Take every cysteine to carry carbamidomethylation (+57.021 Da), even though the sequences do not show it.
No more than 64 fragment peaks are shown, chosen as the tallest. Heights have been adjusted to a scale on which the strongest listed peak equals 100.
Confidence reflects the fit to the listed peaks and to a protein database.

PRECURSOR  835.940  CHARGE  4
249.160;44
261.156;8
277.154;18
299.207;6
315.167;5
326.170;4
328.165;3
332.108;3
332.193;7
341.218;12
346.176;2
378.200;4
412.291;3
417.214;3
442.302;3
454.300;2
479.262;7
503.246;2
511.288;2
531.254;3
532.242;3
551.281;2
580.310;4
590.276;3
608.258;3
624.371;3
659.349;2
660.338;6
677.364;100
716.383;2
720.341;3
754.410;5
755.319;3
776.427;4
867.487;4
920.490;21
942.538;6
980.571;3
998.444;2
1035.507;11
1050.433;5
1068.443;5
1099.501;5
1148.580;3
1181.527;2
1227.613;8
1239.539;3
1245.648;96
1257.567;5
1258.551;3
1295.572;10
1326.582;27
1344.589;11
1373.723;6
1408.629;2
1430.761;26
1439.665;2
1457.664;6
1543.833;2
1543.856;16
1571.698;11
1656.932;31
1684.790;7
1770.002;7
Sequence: YLTDDFKDTSASINILIGKPLDGSVPTFANK [0.99]
PTMs: none
Elemental formula: C151H238N36O49
Calculated monoisotopic mass: 3339.7238 Da
Cleavages seen: 24 of 30
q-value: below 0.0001
Species: Sordaria macrospora
Order not fixed by the main ion series: Y1-L2, K7-D8, S10-A11, G23-S24, N30-K31
Peak annotations: a2 at 249.160, y2 at 261.156, b2 at 277.154, internal IGK at 299.207, y3-NH3 at 315.167, internal PLD at 326.170, internal PTF-H2O at 328.165, internal TDD at 332.108, y3 at 332.193, internal INI at 341.218, internal PTF at 346.176, b3 at 378.200, internal LIGK at 412.291, internal PTFA at 417.214, internal INIL at 454.300, y4 at 479.262, internal PTFAN at 531.254, y5 at 580.310, b5 at 608.258, y6-H2O at 659.349, y6-NH3 at 660.338, y6 at 677.364, b13-H2O²⁺ at 720.341, b6 at 755.319, y7 at 776.427, y9 at 920.490, y18²⁺ at 942.538, b8 at 998.444, y10 at 1035.507, b9 at 1099.501, y11 at 1148.580, y12-H2O at 1227.613, b11-H2O at 1239.539, y12 at 1245.648, b11 at 1257.567, b12-H2O at 1326.582, b12 at 1344.589, y13 at 1373.723, y14 at 1430.761, b13-H2O at 1439.665, b13 at 1457.664, y15 at 1543.856, b14 at 1571.698, y16 at 1656.932, b15 at 1684.790, y17 at 1770.002

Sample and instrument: Biological source: Sordaria macrospora. Sample details: strain: R19027 (wild type); genotype: wild type; genome: PRJNA391581; material: mycelium; time: 7 days; medium: BMM liquid medium; method: trypsin digestion, pH 8. Peptides were generated by digestion with trypsin.